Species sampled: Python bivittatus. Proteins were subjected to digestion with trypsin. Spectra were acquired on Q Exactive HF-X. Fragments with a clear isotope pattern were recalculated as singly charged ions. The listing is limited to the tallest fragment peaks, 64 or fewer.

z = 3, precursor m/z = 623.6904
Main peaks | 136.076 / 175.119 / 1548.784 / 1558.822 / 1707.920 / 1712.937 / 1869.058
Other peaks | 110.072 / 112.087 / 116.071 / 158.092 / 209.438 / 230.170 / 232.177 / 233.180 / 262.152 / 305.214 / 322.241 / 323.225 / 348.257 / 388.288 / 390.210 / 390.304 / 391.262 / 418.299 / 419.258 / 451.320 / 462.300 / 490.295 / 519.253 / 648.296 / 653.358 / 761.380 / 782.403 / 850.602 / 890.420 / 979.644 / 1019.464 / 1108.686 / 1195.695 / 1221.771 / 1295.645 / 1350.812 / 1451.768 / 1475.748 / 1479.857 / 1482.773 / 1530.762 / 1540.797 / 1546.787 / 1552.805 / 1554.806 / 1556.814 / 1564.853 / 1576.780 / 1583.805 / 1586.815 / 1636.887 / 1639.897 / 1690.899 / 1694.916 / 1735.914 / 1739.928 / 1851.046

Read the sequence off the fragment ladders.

Precursor: m/z 623.6904; charge: 3+; neutral mass: 1868.049 Da.

y series (read from the C-terminus; start 19.018, water plus a proton):
y1 175.119: +156.101 = R
y2 262.152: +87.033 = S
y3 390.210: +128.058 = Q
y4 519.253: +129.043 = E
y5 648.296: +129.043 = E
y6 761.380: +113.084 = L/I
y7 890.420: +129.040 = E
y8 1019.464: +129.044 = E
y9 1451.768: +432.304 = K(+304.21)
From the last y ion up to MH+: 417.29 = L/I with the terminal +304.21

b series read N-terminus first; origin at a proton (1.007):
b1 418.299: +417.292 = L/I with the terminal +304.21
b2 850.602: +432.303 = K(+304.21)
b3 979.644: +129.042 = E
b4 1108.686: +129.042 = E
b5 1221.771: +113.085 = L/I
b6 1350.812: +129.041 = E
b7 1479.857: +129.045 = E
Mass difference, last b ion to MH+ minus H2O: 371.19 = a stretch that the mass alone does not identify

Peptide matched to the spectrum: [TMTpro]-LK[TMTpro]EELEEQSR, computed mass 1868.050 Da. Telling L from I takes more than these masses.

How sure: 0.99
Fragment matches: immonium R-NH3 112.087 | y(1)-NH3+ 158.092 | y(1)+ 175.119 | y(2)+ 262.152 | cleaved tag 305.214 | y(3)+ 390.210 | a(1)+ 390.304 | b(1)+ 418.299 | y(4)+ 519.253 | y(5)+ 648.296 | y(6)+ 761.380 | b(2)+ 850.602 | y(7)+ 890.420 | b(3)+ 979.644 | y(8)+ 1019.464 | b(4)+ 1108.686 | b(5)+ 1221.771 | b(6)+ 1350.812 | y(9)+ 1451.768 | b(7)+ 1479.857 | precursor+ 1869.058